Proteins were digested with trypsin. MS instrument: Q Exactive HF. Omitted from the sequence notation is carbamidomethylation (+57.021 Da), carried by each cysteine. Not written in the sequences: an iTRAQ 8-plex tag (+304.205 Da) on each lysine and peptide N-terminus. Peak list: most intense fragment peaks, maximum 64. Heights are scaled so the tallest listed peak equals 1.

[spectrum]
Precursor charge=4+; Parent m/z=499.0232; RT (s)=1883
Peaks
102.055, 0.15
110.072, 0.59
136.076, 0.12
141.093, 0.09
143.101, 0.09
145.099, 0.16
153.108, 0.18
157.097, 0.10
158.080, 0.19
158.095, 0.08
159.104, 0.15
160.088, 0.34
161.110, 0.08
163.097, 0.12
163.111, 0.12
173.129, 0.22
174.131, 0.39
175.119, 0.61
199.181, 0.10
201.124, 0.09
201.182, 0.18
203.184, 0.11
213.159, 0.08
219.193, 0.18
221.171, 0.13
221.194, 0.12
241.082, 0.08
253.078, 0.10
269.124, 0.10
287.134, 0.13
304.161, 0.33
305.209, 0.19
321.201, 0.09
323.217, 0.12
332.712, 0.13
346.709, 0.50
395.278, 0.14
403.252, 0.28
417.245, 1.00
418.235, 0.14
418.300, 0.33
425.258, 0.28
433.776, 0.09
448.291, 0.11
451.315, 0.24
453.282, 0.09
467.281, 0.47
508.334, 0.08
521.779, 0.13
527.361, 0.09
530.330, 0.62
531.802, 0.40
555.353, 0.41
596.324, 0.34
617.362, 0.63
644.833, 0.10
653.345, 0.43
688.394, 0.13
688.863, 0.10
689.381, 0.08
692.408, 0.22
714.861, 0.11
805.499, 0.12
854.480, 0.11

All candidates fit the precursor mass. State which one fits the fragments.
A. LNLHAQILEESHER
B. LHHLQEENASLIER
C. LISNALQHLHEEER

B.

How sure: confident
Ions assigned:
imm(E) 102.055
imm(H) 110.072
y1-17 158.095
internal SL-28 173.129
y1 175.119
internal SL 201.124
y2-17 287.134
y2 304.161
b3^2 346.709
b4^2 403.252
y3 417.245
b1 418.300
b5^2 467.281
a2 527.361
y4 530.330
b6^2 531.802
b2 555.353
b7^2 596.324
y5 617.362
b8-17^2 644.833
b8^2 653.345
y6 688.394
b9^2 688.863
b3 692.408
b4 805.499